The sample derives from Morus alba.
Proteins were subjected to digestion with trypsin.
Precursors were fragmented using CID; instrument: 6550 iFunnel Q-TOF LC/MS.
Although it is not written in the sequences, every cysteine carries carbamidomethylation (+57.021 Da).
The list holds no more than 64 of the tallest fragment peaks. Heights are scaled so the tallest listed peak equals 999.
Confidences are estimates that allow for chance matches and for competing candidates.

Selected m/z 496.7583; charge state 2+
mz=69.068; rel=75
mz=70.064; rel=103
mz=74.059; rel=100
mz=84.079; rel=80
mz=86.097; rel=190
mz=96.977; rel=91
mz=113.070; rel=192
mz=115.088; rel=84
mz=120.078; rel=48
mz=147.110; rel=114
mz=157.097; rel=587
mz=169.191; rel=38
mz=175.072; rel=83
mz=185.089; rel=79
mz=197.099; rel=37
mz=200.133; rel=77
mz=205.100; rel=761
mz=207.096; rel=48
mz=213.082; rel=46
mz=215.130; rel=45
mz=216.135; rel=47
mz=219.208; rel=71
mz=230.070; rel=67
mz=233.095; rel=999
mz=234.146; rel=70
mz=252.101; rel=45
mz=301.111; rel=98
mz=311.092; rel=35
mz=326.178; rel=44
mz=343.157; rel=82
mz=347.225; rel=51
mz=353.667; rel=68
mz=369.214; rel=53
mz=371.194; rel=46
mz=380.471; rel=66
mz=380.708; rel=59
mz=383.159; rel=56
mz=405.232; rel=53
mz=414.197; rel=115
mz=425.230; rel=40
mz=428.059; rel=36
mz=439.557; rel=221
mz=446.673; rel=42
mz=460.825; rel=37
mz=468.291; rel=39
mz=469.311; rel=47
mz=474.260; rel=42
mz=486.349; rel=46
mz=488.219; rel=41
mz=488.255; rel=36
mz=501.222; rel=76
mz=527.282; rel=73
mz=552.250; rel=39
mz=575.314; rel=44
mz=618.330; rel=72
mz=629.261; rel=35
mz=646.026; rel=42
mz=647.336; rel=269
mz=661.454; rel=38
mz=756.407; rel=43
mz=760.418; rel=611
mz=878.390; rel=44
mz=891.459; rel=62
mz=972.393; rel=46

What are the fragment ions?
y1 at 147.110; y2 at 234.146; y3 at 347.225; y6 at 647.336; y7 at 760.418; y7^2 at 380.708; y8 at 891.459; b2 at 233.095; y2-H2O at 216.135; b6-NH3 at 629.261; a1 at 74.059; a2 at 205.100; int(NDA) at 301.111; int(IND) at 343.157; int(INDA) at 414.197; immonium L/I at 86.097

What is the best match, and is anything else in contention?
TMINDAISK
Reliability: high

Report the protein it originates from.
Mitochondrial import receptor subunit TOM20 (L484_001647, W9SL37, Morus notabilis), residues 56 to 64.

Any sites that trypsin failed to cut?
None.